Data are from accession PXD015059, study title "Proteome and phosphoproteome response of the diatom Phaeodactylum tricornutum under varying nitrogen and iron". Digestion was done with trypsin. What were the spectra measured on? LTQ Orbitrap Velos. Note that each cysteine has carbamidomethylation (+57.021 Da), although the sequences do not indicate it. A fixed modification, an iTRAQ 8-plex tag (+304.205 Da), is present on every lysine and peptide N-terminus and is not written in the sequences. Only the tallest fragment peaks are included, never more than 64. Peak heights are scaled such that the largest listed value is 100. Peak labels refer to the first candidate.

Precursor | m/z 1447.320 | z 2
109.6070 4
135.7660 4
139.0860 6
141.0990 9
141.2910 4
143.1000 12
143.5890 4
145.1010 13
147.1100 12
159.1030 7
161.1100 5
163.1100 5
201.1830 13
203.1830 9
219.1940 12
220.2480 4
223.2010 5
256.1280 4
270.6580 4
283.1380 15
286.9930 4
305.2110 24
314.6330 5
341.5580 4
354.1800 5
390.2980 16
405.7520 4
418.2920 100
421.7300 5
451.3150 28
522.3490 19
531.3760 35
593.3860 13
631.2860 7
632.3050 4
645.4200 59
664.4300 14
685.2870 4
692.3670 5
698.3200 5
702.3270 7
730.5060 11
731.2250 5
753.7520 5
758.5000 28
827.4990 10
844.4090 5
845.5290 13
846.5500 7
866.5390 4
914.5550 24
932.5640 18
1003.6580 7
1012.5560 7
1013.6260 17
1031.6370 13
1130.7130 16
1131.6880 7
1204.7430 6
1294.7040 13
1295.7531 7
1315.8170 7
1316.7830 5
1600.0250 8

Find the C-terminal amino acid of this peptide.
Lysine, i.e. K.

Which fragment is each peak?
| m/z | ion |
|---|---|
| 451.3150 | y1 +K |
| 522.3490 | y2 +A |
| 593.3860 | y3 +A |
| 664.4300 | y4 +A |
| 827.4990 | y5 +Y |
| 1012.5560 | y7 +AN |
| 1294.7040 | y10 +PGQ |
| 418.2920 | b1 +I |
| 531.3760 | b2 +I |
| 645.4200 | b3 +N |
| 758.5000 | b4 +I |
| 845.5290 | b5 +S |
| 932.5640 | b6 +S |
| 1031.6370 | b7 +V |
| 1130.7130 | b8 +V |
| 914.5550 | b6-H2O |
| 1013.6260 | b7-H2O |
| 390.2980 | a1 |
| 730.5060 | a4 |
| 283.1380 | PGQ internal |
| 305.2110 | cleaved tag |

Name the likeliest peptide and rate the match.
{"IINISSVVGQIGNPGQANYAAAK": "99%"}

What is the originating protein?
3-oxoacyl-[acyl-carrier-protein] reductase (FABG, B7G1R8), residues 140 to 162.